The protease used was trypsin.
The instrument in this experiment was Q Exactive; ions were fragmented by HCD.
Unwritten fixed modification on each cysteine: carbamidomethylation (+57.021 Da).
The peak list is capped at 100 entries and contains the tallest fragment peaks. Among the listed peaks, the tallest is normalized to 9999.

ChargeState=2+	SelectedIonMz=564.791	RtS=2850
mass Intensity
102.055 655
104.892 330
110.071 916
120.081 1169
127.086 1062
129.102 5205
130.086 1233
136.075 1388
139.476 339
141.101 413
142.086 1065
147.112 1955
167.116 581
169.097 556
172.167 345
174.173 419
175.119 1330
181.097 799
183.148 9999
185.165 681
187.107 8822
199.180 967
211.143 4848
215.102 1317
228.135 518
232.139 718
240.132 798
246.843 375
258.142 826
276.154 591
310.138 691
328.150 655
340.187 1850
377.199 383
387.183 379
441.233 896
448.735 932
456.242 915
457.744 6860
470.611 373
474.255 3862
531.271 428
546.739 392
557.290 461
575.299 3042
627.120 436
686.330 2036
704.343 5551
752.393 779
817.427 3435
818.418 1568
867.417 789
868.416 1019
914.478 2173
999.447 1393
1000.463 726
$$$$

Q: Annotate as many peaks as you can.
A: y1 = 147.112; y2 = 276.154; y3 = 377.199; y4 = 474.255; y5 = 575.299; y6 = 704.343; y7 = 817.427; y8 = 914.478; y8 2+ = 457.744; b2 = 215.102; y1-H2O = 129.102; y1-NH3 = 130.086; y2-H2O = 258.142; y4-H2O = 456.242; y5-H2O = 557.290; y6-H2O = 686.330; y8-H2O 2+ = 448.735; a2 = 187.107; internal-PL-CO = 183.148; internal-PL = 211.143; internal-ETP-H2O = 310.138; internal-ETP = 328.150; internal-PLE = 340.187; internal-PLET = 441.233; imm(E) = 102.055

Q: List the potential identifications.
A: DVPLETPTEK
Estimated confidence: confident
Not ruled out: none found

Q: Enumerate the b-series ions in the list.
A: b2.

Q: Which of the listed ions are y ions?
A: y1, y2, y3, y4, y5, y6, y7 and y8.

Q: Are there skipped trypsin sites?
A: No missed cleavages.

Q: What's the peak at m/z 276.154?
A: m/z 276.154: y2, the last 2 residues (EK), charge 1+.